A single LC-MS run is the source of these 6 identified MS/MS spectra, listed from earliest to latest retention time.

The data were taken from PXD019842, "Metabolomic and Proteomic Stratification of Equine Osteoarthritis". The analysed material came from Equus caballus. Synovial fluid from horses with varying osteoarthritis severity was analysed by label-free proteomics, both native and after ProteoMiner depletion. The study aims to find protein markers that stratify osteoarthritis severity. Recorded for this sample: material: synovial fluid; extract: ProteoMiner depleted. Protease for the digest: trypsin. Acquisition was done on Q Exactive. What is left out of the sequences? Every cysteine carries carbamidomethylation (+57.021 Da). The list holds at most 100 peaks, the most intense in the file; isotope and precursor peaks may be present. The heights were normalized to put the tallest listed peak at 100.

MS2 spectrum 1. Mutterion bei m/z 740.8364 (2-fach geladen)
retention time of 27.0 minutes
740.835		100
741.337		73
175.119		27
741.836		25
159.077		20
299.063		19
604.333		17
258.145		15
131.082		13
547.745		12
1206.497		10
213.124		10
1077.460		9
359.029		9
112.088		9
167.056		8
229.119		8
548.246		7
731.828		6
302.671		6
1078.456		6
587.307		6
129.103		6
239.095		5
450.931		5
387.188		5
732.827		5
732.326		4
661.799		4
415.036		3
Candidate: SAVESCQDSWRR
Conf.: 90%
Alternatives: n/a
Modified residues: only the fixed ones
Formula: C59H93N21O22S
Backbone bonds with an ion: 5 of 11
Stretches of unproven order: S1-A2, S5-D8, S9-R11
Peak annotations:
ion	m/z
imm R-NH3	112.088
a2	131.082
b2	159.077
y1	175.119
int. VE	229.119
b3	258.145
b4	387.188
y8++	547.745
y8++ 13C	548.246
y4-NH3	587.307
y4	604.333
y10++	661.799
p-H2O++	731.828
p-H2O++ 13C	732.326
p-H2O++ 13C2	732.827
p++	740.835
p++ 13C	741.337
p++ 13C2	741.836
y8-NH3	1077.460
y8-NH3 13C	1078.456
y9-NH3	1206.497

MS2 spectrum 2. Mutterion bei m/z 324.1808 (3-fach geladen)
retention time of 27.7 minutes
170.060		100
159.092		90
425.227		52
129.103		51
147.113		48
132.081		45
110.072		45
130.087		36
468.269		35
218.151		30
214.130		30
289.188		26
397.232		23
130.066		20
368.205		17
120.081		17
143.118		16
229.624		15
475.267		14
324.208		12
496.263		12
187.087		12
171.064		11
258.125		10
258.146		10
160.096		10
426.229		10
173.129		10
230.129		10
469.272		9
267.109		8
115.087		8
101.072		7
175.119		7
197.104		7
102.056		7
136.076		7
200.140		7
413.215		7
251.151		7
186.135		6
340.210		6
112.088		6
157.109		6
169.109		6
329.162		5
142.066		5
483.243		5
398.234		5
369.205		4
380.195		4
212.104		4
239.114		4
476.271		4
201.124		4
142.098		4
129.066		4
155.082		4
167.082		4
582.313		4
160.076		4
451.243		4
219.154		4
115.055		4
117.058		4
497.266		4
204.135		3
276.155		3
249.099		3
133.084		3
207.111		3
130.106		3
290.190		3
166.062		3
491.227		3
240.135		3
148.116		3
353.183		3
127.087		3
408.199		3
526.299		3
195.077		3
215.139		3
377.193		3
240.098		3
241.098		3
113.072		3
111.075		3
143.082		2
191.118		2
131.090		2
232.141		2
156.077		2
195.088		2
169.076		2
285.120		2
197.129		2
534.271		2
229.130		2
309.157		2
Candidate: RGPGGAWAAK
Conf.: 99%
Alternatives: n/a
Modified residues: none
Formula: C43H67N15O11
Backbone bonds with an ion: 7 of 9
Stretches of unproven order: R1-G2, P3-G4
Peak annotations:
ion	m/z
imm R-NH3	112.088
y1-H2O	129.103
y1-NH3	130.087
y1-H2O 13C	130.106
y1-NH3 13C	131.090
y1	147.113
y1 13C	148.116
imm W	159.092
imm W 13C	160.096
a2	186.135
b2-NH3	197.104
y2-H2O	200.140
y2-NH3	201.124
int. GPG	212.104
b2	214.130
y2	218.151
y2 13C	219.154
y4-NH3++	229.624
y3	289.188
y3 13C	290.190
int. AWA	329.162
a4	340.210
b4	368.205
b4 13C	369.205
b8++	377.193
a5	397.232
a5 13C	398.234
b5-NH3	408.199
b5	425.227
b5 13C	426.229
a6	468.269
a6 13C	469.272
y4	475.267
y4 13C	476.271
b6	496.263
b6 13C	497.266

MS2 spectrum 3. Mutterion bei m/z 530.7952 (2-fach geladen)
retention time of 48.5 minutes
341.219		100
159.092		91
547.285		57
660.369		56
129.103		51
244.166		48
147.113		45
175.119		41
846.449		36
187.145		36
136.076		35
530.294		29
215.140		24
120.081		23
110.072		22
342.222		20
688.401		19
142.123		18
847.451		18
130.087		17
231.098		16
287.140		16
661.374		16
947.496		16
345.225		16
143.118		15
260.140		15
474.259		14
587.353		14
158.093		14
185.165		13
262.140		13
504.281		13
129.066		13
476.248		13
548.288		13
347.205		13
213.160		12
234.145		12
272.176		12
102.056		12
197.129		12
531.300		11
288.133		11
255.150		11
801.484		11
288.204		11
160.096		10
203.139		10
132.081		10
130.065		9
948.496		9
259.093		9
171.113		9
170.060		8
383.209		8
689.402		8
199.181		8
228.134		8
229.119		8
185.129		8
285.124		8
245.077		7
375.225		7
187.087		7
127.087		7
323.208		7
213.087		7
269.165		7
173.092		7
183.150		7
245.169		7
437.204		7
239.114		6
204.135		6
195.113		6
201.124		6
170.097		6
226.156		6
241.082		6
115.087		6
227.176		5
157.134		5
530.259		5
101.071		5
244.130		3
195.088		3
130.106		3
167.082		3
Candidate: ITWLAETAR
Conf.: 99%
Alternatives: n/a
Modified residues: none
Formula: C48H77N13O14
Backbone bonds with an ion: 7 of 8
Stretches of unproven order: T7-A8
Peak annotations:
ion	m/z
imm E	102.056
y1-NH3	158.093
imm W	159.092
imm W 13C	160.096
y1	175.119
a2	187.145
b2-H2O	197.129
b2	215.140
y3	347.205
b3-H2O	383.209
y4	476.248
y5	547.285
y5 13C	548.288
y6	660.369
y6 13C	661.374
y7	846.449
y7 13C	847.451
y8	947.496
y8 13C	948.496

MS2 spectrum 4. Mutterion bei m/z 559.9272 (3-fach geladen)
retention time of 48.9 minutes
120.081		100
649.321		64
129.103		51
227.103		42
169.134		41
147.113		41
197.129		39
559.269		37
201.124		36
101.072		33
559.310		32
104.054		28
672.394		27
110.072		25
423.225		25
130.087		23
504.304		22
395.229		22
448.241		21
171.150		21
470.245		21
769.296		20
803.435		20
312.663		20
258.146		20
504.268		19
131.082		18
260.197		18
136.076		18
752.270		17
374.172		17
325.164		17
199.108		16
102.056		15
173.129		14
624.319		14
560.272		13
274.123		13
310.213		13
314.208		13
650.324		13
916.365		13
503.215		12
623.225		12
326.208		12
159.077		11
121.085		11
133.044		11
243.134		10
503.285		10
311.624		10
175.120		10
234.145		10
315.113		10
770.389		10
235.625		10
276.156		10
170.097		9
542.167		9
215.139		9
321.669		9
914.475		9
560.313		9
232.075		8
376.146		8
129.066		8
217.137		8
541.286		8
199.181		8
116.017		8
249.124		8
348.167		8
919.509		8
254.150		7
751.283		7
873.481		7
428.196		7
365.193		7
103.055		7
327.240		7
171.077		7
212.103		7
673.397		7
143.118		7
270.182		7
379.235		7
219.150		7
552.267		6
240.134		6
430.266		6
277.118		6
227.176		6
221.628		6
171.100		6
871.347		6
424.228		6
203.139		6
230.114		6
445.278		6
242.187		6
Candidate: QVHCDEFIPEFEK
Conf.: 99%
Alternatives: n/a
Modified residues: only the fixed ones
Formula: C75H108N18O24S
Backbone bonds with an ion: 8 of 12
Stretches of unproven order: Q1-H3, C4-E6
Peak annotations:
ion	m/z
a1	101.072
imm E	102.056
imm H	110.072
imm F	120.081
imm F 13C	121.085
y1-H2O	129.103
y1-NH3	130.087
imm C(cam)	133.044
y1	147.113
y2-H2O	258.146
y2	276.156
b5-H2O++	311.624
y5++	325.164
b3-NH3	348.167
b3	365.193
int. PEF	374.172
b6-H2O++	376.146
y3	423.225
y3 13C	424.228
int. PEFE	503.215
int. HCDE	542.167
y4	552.267
b5-NH3	623.225
y5	649.321
y5 13C	650.324
b6-H2O	751.283
b6-NH3	752.270
b6	769.296
b7	916.365

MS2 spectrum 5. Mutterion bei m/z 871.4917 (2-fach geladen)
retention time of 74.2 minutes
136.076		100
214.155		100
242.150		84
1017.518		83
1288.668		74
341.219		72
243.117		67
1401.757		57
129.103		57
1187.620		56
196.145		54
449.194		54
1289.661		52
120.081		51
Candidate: QIVLTGILEQVVNCR
Conf.: 90%
Alternatives: n/a
Modified residues: only the fixed ones
Formula: C75H132N22O23S
Backbone bonds with an ion: 6 of 14
Stretches of unproven order: Q1-I2, G6-I7, L8-V12, N13-R15
Peak annotations:
ion	m/z
a2	214.155
b2	242.150
b3	341.219
y3	449.194
y8	1017.518
y10	1187.620
y11	1288.668
y11 13C	1289.661
y12	1401.757

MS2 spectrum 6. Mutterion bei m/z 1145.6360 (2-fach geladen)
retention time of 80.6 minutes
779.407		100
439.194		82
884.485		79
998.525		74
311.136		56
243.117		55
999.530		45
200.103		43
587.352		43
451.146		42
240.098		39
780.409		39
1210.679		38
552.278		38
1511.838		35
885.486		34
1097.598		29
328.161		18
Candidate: (-17.03)-QQAQLNLSTLLVNPEAPTLTR
Conf.: 90%
Alternatives: n/a
Modified residues: cyclisation to pyroglutamate on the N-terminus
Formula: C100H168N28O33
Backbone bonds with an ion: 10 of 20
Stretches of unproven order: Q1-Q2, N6-L7, S8-L10, P14-A16, P17-R21
Peak annotations:
ion	m/z
int. QA	200.103
b2	240.098
b3	311.136
int. QAQ	328.161
b4	439.194
b5	552.278
y5	587.352
b7	779.407
b7 13C	780.409
y8	884.485
y8 13C	885.486
y9	998.525
y9 13C	999.530
y10	1097.598
y11	1210.679
y14	1511.838